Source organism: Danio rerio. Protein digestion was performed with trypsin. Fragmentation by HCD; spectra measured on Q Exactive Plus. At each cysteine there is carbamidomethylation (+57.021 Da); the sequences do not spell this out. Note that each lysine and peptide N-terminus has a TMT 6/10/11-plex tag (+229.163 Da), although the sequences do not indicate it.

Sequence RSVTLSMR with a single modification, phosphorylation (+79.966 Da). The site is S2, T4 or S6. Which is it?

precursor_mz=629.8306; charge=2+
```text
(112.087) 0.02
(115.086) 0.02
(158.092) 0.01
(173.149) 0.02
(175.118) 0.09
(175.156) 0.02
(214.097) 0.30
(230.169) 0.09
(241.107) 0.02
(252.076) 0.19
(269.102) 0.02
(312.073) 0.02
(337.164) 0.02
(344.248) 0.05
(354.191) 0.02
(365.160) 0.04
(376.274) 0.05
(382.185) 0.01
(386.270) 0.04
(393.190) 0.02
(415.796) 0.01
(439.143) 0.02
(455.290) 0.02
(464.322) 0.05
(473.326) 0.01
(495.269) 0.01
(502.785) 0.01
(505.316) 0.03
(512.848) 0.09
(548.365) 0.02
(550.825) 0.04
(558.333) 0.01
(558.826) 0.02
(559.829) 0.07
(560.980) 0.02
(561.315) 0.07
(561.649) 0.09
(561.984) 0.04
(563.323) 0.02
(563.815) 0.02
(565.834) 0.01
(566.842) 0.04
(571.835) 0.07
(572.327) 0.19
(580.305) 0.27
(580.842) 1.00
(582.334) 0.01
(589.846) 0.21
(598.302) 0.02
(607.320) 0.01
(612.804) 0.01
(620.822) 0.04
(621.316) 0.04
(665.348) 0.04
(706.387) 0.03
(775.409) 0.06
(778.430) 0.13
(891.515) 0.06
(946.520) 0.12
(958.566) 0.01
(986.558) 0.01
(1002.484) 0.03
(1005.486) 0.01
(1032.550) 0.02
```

y5 at 607.320 and y6 at 706.387 can be matched with the modification on S2, but not with it on T4. S2 fits y3 at 393.190, y5 at 607.320 and y6 at 706.387; the alternative, S6, fails to. Modified at S2: RS[Phospho]VTLSMR.

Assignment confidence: 0.99
Annotated peaks:
imm(R-NH3) 112.087
y1-NH3 158.092
y1 175.118
tag ion 230.169
b1 386.270
y3 393.190
b2-H3PO4 455.290
precursor-H3PO4(2+) 580.842
y5 607.320
precursor-H2O(2+) 620.822
precursor-NH3(2+) 621.316
y6 706.387
y7-H3PO4 775.409
b7-H3PO4 986.558